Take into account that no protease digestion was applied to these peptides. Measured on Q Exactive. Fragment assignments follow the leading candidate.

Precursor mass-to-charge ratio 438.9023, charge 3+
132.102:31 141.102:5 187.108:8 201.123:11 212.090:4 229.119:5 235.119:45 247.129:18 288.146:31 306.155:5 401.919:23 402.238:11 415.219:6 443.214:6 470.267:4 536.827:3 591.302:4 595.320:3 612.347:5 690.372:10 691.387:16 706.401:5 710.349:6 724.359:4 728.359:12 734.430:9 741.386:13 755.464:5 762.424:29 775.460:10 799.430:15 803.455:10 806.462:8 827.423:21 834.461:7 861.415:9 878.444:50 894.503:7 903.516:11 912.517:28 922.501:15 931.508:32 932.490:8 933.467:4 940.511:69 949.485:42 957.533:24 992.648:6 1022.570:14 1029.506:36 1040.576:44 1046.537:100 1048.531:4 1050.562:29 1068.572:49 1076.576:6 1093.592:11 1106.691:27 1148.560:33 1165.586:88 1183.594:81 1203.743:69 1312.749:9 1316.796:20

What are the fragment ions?
y_1 +L at 132.102, y_2 +D at 247.129, b_2 +HP at 235.119, b_3 +A at 306.155, b_4 +H at 443.214, b_6 +ER at 728.359, b_7 +V at 827.423, b_8 +L at 940.511, b_9 +Q at 1068.572, b_10 +D at 1183.594, y_2-H2O at 229.119, b_3-H2O at 288.146, b_6-H2O at 710.349, b_8-H2O at 922.501, b_9-H2O at 1050.562, b_10-H2O at 1165.586, a_4 at 415.219, a_7 at 799.430, a_8 at 912.517, a_9 at 1040.576, internal PAHER at 591.302, internal PAHERV at 690.372

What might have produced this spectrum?
HPAHERVLQDL, secure, 99%

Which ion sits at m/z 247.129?
m/z 247.129 corresponds to y_2, i.e. the last 2 residues (DL), charge 1+.

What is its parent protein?
Coatomer subunit beta (COPB1, P53618), residues 311 to 321.

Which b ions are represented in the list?
b2, b3, b4, b6, b7, b8, b9 and b10.

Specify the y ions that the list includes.
y1 and y2.